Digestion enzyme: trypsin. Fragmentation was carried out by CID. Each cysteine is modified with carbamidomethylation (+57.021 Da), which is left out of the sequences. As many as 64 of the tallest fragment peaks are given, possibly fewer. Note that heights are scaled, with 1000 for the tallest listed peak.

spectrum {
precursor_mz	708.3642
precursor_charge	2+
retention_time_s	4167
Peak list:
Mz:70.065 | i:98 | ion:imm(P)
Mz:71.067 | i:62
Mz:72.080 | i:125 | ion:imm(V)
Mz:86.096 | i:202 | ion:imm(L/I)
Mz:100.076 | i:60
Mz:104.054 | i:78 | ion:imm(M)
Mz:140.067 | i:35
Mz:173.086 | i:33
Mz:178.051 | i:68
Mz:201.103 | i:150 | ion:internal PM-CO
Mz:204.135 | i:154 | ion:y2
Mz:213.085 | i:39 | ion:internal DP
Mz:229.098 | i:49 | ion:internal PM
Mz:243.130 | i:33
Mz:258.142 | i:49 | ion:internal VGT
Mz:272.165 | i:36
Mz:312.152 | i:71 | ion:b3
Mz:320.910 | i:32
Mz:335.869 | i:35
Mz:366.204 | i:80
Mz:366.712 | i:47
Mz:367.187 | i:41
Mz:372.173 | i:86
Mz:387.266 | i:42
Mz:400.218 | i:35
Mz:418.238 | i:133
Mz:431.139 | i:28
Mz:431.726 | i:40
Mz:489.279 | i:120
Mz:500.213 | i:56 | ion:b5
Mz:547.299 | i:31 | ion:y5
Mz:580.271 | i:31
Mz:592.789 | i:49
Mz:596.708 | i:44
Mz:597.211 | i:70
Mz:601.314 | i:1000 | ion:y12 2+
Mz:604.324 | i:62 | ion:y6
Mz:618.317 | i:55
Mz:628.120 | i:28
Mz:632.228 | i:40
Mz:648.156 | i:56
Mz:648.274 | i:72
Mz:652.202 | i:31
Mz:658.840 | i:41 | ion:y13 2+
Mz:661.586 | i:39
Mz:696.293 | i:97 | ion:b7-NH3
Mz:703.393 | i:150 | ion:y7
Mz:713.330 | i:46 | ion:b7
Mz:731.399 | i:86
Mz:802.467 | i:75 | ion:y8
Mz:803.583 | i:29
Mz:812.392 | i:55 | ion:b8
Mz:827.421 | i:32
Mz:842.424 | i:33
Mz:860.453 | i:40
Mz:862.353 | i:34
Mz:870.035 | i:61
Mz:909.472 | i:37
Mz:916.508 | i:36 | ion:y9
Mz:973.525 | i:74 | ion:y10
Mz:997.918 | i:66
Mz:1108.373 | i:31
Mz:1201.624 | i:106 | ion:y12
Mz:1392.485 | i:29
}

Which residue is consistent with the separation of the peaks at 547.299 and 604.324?
The spacing comes out at 57.025. That corresponds to glycine (G), residue mass 57.021.

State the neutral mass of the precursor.
1414.714 Da [(m/z − 1.00728) × 2].

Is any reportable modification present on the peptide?
Negative.

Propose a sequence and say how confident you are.
VDPMGNVVGTIEGK [0.99]

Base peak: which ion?
m/z 601.314: y12 2+, the last 12 residues (PMGNVVGTIEGK), charge 2+.

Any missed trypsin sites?
Missed sites: 0.